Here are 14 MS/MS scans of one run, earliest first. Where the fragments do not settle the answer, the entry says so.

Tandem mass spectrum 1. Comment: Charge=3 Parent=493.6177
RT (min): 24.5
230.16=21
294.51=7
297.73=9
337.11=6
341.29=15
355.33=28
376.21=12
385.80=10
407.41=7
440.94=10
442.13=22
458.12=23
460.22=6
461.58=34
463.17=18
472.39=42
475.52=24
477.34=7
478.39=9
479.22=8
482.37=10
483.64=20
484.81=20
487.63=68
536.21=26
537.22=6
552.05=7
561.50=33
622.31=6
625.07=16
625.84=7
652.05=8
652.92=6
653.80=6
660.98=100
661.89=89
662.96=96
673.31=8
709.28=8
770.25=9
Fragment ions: none
Likeliest peptide: no peptide assigned

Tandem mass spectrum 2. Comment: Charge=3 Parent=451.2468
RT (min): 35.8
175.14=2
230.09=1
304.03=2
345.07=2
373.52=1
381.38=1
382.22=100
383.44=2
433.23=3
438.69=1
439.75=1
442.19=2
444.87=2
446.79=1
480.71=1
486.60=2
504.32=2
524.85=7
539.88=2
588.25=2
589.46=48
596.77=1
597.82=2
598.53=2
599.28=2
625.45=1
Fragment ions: none
Likeliest peptide: no confident match

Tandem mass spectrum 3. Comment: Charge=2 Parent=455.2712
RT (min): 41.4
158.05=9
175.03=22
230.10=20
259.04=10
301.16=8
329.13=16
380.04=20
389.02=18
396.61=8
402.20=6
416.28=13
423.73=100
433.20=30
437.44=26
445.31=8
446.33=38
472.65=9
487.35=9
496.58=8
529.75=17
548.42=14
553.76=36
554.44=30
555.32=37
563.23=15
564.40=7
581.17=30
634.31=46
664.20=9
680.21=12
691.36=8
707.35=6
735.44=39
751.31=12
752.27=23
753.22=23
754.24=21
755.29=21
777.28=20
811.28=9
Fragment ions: none
Likeliest peptide: no confident match

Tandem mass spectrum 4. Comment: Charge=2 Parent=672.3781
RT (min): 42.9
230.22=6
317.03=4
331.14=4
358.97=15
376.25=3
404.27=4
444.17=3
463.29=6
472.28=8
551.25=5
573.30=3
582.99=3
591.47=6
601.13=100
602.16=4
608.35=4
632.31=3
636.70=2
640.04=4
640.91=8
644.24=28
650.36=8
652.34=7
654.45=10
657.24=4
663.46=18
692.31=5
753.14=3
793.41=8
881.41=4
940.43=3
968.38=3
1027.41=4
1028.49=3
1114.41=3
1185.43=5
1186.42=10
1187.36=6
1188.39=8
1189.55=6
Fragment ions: none
Likeliest peptide: unassigned

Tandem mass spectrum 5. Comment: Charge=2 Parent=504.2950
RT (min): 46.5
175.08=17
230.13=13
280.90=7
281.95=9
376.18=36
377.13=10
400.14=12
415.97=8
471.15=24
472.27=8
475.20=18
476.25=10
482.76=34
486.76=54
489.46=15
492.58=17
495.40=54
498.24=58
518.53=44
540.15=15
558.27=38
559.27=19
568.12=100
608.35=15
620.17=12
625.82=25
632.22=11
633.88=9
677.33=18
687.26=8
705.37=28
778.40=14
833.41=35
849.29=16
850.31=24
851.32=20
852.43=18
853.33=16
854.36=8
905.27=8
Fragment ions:
175.08	y1
400.14	b2
471.15	b3
472.27	b3+i
495.40	precursor-H2O(2+)
558.27	b4
559.27	b4+i
608.35	y5
677.33	a5
687.26	b5-H2O
705.37	b5
833.41	b6
Likeliest peptide: (tmt)-GLASFQR
Probability correct: 75%
Alternative assignments: anything else (25%)

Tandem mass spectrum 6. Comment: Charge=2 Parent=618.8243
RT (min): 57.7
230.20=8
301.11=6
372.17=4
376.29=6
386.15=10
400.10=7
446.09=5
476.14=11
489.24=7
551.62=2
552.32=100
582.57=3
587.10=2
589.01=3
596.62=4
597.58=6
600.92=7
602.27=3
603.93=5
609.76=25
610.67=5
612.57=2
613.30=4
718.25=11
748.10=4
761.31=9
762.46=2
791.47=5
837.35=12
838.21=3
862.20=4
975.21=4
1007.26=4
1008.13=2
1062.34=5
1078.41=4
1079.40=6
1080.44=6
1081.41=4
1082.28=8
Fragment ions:
446.09	b2
476.14	y4
587.10	y5-H2O
609.76	precursor-H2O(2+)
761.31	b4
762.46	b4+i
791.47	y6
862.20	b5
975.21	b6
1062.34	b7
Likeliest peptide: (tmt)-SEWETLSR
Probability correct: 65%
Alternative assignments: anything else (35%)

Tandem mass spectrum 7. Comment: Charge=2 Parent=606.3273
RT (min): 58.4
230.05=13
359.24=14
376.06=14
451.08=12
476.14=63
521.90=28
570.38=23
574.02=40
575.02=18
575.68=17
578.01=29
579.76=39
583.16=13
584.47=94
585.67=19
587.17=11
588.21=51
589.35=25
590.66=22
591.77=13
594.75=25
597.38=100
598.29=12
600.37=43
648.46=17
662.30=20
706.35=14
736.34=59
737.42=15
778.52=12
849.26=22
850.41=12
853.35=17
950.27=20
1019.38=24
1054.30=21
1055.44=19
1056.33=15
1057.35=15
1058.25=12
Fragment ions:
359.24	b1
476.14	y4
587.17	y5-H2O
588.21	y5-NH3
597.38	precursor-H2O(2+)
706.35	y6
736.34	b4
737.42	b4+i
849.26	b5
850.41	b5+i
853.35	y7
950.27	b6
1019.38	b7-H2O
Likeliest peptide: (tmt)-EFTEITSR
Probability correct: 75%
Alternative assignments: anything else (25%)

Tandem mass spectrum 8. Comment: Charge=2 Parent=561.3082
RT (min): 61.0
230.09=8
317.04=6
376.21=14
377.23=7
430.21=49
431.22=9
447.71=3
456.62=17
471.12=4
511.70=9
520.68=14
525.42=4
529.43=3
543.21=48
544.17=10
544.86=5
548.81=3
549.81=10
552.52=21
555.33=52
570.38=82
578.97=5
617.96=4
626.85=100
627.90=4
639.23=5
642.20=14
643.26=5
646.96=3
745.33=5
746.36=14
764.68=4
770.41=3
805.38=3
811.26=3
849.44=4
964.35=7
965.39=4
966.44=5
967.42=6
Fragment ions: none
Likeliest peptide: no confident match

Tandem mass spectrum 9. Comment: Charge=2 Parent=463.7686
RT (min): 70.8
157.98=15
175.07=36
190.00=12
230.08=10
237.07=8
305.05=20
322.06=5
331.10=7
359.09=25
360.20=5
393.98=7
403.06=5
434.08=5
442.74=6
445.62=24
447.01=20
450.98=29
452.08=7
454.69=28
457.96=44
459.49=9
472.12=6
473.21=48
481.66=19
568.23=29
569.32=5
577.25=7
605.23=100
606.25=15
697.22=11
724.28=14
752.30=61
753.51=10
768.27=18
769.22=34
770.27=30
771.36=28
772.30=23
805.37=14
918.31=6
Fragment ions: none
Likeliest peptide: not identified

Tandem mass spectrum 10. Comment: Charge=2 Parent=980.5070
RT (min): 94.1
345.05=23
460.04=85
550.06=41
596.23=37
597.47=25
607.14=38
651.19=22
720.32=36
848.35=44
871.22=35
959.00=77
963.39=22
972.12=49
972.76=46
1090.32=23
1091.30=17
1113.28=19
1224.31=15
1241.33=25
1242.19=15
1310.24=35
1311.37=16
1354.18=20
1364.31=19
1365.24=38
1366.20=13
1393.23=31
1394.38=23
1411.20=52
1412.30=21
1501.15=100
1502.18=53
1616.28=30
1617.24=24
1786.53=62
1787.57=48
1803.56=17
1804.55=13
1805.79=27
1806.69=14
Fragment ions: none
Likeliest peptide: unassigned

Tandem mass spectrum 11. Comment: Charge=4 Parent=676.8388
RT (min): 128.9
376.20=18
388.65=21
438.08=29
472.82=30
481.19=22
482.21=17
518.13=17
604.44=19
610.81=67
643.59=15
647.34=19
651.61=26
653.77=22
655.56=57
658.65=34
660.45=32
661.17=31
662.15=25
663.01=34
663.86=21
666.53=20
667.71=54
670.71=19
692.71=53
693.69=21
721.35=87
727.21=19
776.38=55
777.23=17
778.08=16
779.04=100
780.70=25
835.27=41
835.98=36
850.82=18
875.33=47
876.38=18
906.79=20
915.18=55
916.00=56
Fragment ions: none
Likeliest peptide: none found

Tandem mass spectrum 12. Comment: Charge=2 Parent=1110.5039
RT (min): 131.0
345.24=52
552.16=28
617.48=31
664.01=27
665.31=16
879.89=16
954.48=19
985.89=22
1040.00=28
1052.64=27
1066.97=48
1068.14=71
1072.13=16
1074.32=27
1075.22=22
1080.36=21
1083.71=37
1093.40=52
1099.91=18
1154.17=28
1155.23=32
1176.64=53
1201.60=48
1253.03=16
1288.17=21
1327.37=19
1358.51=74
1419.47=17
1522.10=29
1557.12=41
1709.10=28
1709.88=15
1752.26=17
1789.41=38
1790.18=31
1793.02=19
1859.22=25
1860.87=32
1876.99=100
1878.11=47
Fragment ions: none
Likeliest peptide: not identified

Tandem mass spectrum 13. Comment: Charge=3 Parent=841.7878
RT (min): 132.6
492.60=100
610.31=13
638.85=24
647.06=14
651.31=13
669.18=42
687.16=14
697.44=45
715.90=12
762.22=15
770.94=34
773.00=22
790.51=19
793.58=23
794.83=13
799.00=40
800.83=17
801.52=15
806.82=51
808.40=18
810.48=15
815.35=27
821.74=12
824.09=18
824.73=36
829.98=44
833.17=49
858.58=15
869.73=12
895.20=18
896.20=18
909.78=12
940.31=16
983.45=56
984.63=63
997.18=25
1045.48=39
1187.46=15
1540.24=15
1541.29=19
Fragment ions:
492.60	y7(2+)
610.31	b11-H2O(2+)
669.18	b12(2+)
697.44	b13(2+)
770.94	b14(2+)
808.40	b6
810.48	b15-H2O(2+)
815.35	y14(2+)
858.58	y15(2+)
895.20	b7
940.31	y16(2+)
983.45	y7
1187.46	y9
Likeliest peptide: (tmt)-GSPSSYSPSTGVGFPPTQALK(tmt)
Probability correct: 85%
Alternative assignments: anything else (15%)
Elemental formula: C108[13C]8H181N25[15N]2O35 | Backbone bonds with an ion: 6 of 20

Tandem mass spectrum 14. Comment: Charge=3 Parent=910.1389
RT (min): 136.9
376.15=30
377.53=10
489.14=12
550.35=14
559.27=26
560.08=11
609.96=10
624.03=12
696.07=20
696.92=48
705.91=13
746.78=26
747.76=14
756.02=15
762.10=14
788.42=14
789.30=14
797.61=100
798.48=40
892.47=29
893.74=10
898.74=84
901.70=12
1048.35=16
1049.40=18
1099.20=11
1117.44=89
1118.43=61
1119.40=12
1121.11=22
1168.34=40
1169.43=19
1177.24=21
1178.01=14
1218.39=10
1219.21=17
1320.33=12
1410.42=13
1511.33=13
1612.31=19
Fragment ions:
376.15	y1
489.14	y2
559.27	y8(2+)
609.96	y9(2+)
746.78	b11-H2O(2+)
756.02	b11(2+)
762.10	y5
797.61	b12-H2O(2+)
1048.35	b7
1117.44	y8
1118.43	y8+i
1168.34	b19-H2O(2+)
1177.24	b19(2+)
1218.39	y9
Likeliest peptide: (tmt)-VVYDLDNPTYTTPEEGDTLK(tmt)
Probability correct: 90%
Alternative assignments: none close
Elemental formula: C116[13C]8H192N24[15N]2O42 | Backbone bonds with an ion: 6 of 19

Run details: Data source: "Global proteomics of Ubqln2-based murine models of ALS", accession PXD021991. Species listed for the study: Homo sapiens and Mus musculus. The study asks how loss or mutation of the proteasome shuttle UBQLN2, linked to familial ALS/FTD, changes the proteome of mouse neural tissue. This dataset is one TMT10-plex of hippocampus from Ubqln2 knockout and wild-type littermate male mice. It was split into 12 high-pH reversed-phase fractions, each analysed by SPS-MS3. Digestion protease: trypsin. Dissociation method: CID. Fragments were measured at unit resolution, so match them within 0.5 m/z.